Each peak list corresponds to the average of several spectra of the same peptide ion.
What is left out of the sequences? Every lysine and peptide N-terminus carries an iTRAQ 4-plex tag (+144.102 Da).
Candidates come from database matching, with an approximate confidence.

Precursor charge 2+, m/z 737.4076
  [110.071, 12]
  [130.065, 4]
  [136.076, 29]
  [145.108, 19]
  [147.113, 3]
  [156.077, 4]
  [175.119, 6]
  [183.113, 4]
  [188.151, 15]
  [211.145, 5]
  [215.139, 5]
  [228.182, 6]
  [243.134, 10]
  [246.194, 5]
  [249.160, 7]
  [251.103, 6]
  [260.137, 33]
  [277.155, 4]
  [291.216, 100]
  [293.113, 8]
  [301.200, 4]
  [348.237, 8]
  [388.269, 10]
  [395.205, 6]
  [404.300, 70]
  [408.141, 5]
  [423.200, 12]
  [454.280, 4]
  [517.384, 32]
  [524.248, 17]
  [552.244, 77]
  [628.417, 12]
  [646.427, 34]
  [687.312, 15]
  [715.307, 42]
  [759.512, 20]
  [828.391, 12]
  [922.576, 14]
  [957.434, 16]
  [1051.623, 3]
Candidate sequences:
* DYEYIEILK	0.99
Calculated mass: 1472.8006 Da
Bond coverage: 8 of 8
Residues whose order the peaks leave open: none
Marked peaks: 291.216 [y(1)], 404.300 [y(2)], 517.384 [y(3)], 646.427 [y(4)], 759.512 [y(5)], 922.576 [y(6)], 1051.623 [y(7)], 260.137 [b(1)], 423.200 [b(2)], 552.244 [b(3)], 715.307 [b(4)], 828.391 [b(5)], 957.434 [b(6)], 628.417 [y(4)-H2O], 395.205 [a(2)], 524.248 [a(3)], 687.312 [a(4)], 215.139 [int IE-CO], 243.134 [int IE], 249.160 [int YI-CO], 277.155 [int YI], 293.113 [int YE], 136.076 [imm. Y], 145.108 [tag ion]

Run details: The sample derives from Plasmodium falciparum. Peptide fragmentation: HCD.